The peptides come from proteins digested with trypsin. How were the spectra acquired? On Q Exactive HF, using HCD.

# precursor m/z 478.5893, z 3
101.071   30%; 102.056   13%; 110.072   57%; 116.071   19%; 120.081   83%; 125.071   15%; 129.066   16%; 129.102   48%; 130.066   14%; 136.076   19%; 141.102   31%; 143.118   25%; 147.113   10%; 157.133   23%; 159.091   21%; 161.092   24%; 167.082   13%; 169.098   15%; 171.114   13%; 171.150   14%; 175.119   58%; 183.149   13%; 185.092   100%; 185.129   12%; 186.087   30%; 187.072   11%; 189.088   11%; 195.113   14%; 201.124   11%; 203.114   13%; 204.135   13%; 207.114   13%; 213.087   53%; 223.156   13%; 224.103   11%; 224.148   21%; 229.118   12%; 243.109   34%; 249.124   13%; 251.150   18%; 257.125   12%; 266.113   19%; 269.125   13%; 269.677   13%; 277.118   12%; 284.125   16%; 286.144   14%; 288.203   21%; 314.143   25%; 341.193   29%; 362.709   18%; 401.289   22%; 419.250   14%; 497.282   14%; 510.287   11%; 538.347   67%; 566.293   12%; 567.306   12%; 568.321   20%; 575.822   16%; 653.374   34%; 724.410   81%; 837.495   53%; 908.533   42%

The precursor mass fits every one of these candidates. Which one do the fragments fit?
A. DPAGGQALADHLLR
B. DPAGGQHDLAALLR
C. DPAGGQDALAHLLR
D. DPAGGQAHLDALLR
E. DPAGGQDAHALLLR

A
Matching the b and y ions to the spectrum gives 14 for A, 7 for B, 9 for C, 9 for D and 7 for E.

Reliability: 99%
Annotation: 101.071 imm. Q, 110.072 imm. H, 129.066 int AG, 141.102 int PA-CO, 157.133 int AL-CO, 169.098 int PA, 175.119 y1, 185.092 a2, 185.129 int AL, 186.087 int GQ, 187.072 int AD, 213.087 b2, 223.156 int HL-CO, 243.109 int GGQ, 251.150 int HL, 257.125 int GQA, 266.113 b3-H2O, 269.677 y4(2+), 284.125 b3, 288.203 y2, 362.709 y6(2+), 401.289 y3, 419.250 y7(2+), 510.287 y9-NH3(2+), 538.347 y4, 567.306 y11-NH3(2+), 575.822 y11(2+), 653.374 y5, 724.410 y6, 837.495 y7, 908.533 y8